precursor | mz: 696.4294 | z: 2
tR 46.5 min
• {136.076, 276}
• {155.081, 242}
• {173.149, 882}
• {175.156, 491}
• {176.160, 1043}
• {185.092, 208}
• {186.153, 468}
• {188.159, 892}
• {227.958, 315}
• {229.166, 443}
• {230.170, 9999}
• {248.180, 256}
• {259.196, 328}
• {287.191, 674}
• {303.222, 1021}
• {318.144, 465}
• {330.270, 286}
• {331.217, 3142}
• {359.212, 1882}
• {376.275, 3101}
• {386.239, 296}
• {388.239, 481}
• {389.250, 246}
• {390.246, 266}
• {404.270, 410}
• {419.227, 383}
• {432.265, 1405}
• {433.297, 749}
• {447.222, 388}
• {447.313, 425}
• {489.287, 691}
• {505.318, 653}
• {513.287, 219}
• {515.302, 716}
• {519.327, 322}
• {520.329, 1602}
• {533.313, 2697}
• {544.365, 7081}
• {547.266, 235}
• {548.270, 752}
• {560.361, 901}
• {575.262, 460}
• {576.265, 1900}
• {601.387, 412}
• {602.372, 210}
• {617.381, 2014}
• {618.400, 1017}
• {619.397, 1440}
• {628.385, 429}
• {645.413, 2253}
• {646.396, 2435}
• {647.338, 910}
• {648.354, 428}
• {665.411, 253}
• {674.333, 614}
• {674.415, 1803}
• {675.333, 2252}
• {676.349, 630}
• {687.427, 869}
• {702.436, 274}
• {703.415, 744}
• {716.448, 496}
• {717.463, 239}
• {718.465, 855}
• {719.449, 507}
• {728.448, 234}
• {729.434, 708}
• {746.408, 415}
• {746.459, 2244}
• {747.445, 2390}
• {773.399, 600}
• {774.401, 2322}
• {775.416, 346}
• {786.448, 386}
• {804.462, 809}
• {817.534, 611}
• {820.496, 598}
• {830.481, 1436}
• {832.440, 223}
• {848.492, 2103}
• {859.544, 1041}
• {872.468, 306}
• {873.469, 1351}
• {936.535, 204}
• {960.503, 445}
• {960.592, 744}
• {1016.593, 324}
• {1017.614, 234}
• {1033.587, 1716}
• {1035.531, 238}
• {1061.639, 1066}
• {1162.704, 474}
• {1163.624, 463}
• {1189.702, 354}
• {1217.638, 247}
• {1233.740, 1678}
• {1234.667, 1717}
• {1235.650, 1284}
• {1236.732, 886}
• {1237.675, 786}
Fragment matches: {"y1 +K[TMT6plex]": 376.275, "y2 +A": 447.313, "y3 +P": 544.365, "y4 +T": 645.413, "y5 +T": 746.459, "y6 +L": 859.544, "y7 +T": 960.592, "y8 +T": 1061.639, "b1 +[TMT6plex]-T": 331.217, "b2 +T": 432.265, "b3 +T": 533.313, "b4 +L": 646.396, "b5 +T": 747.445, "b6 +T": 848.492, "y5-H2O": 728.448, "b3-H2O": 515.302, "b4-H2O": 628.385, "b5-H2O": 729.434, "b6-H2O": 830.481, "a1": 303.222, "a2": 404.270, "a3": 505.318, "a4": 618.400, "a5": 719.449, "a6": 820.496, "precursor-H2O++": 687.427, "tag ion": 230.170}
Proposed sequence: [TMT6plex]-TTTLTTPAK[TMT6plex], 0.99
Mods: a TMT 6/10/11-plex tag on the N-terminus and a TMT 6/10/11-plex tag on K9; Mass error: +0.4 ppm; Intensity explained: 50%; Bonds covered: 8 of 8; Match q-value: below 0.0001; Precursor neutral mass: 1390.844 Da; Order taken from the database: none

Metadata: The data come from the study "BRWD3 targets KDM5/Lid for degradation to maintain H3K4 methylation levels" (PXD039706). The sample is from Drosophila melanogaster. Sample conditions: material: embryos; time: 18-24 h after egg laying; extract: anti-HA immunoprecipitation; mixed conditions: BRWD3-HA IP and Oregon-R control IP, 3 replicates each. Protease used: trypsin. The mass spectrometer used was Orbitrap Fusion, with HCD as the fragmentation method.